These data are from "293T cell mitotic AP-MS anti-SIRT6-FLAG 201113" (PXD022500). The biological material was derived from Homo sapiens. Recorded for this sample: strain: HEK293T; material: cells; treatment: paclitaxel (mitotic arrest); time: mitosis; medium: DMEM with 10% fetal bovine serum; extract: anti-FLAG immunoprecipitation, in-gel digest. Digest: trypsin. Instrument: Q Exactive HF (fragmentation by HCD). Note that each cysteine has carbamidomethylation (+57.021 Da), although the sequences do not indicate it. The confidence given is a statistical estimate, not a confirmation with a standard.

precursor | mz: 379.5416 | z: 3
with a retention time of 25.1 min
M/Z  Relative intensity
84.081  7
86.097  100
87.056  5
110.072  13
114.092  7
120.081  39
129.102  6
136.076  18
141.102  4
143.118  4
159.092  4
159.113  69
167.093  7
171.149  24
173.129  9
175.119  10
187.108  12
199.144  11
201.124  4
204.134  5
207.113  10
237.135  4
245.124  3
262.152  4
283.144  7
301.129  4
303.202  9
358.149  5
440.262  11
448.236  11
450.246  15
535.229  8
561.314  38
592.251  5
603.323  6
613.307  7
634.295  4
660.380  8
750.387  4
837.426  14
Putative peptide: none found
Observed mass: 1135.603 Da